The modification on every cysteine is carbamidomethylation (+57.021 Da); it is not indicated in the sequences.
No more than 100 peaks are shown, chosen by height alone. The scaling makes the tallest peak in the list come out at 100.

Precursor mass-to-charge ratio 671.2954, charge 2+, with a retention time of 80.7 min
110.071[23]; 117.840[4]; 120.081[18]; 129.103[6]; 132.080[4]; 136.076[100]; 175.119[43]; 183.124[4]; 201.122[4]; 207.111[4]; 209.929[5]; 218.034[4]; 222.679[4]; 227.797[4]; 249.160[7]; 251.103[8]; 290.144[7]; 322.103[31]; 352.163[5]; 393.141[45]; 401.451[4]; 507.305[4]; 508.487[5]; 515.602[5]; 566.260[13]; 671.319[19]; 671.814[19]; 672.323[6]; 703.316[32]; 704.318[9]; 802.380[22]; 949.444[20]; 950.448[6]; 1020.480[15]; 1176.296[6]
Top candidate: [Carbamyl]-DYAFVHFEDR [high]
Elemental formula: C61H80N16O19; Share of listed intensity explained: 76%; Cleavages seen: 7 of 9
Annotation:
- Imm-H, 110.071
- Imm-F, 120.081
- Imm-Y, 136.076
- y1, 175.119
- y2, 290.144
- b2, 322.103
- y5++, 352.163
- b3, 393.141
- y4, 566.260
- y5, 703.316
- y5 M+1, 704.318
- y6, 802.380
- y7, 949.444
- y7 M+1, 950.448
- y8, 1020.480

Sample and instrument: Species sampled: Homo sapiens. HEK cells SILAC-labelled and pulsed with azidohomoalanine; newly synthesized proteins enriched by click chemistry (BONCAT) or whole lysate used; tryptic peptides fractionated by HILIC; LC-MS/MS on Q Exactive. Experimental condition: material: cultured cells; fraction: HILIC fraction 8. Peptides were produced with trypsin as the protease. Spectra were acquired by HCD fragmentation.